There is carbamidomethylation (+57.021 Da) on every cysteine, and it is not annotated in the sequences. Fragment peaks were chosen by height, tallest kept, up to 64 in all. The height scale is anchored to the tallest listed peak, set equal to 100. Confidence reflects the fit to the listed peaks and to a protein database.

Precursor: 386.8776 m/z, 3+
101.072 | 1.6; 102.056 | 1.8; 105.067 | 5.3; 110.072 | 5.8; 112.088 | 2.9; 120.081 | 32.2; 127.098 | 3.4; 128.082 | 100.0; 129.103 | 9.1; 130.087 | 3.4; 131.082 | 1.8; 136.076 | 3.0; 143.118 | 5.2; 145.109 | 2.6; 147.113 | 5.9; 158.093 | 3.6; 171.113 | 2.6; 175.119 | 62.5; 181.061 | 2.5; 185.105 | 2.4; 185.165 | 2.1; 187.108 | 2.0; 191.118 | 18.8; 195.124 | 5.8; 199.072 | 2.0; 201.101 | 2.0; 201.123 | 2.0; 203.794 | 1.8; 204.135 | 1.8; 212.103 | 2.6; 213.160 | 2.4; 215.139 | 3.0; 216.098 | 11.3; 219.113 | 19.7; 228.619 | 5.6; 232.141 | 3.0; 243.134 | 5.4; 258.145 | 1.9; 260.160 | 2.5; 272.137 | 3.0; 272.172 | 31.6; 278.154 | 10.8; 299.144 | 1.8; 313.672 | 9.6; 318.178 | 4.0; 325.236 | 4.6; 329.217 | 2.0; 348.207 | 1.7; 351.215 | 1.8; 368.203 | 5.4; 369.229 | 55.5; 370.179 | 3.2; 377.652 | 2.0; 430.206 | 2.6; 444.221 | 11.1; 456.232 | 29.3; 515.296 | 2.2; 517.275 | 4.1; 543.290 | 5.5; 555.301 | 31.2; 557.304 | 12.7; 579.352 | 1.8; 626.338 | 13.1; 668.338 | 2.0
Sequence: DRGTIVAQGGGK
Reliability: 0.90
Elemental formula: C47H83N17O17; Monoisotopic mass: 1157.6153 Da; Precursor error: -3.7 ppm; Bond coverage: 8 of 11; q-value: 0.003; Precursor neutral mass: 1157.611 Da
Matched peaks: 129.103 [y1-H2O], 147.113 [y1], 543.290 [b5], 517.275 [y6], 318.178 [y4], 130.087 [y1-NH3], 272.137 [b2], 112.088 [R-NH3 immonium], 430.206 [b4], 515.296 [a5], 187.108 [y2-NH3], 131.082 [y3++], 204.135 [y2], 101.072 [Q immonium]

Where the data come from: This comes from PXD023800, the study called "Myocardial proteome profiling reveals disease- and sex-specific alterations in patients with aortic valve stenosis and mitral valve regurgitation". The sample is from Homo sapiens. Experimental condition: run type: pooled QC; method: Q Exactive HF-X, label-free data-dependent acquisition, unfractionated. Proteins were cut into peptides with trypsin. The fragments were produced by HCD.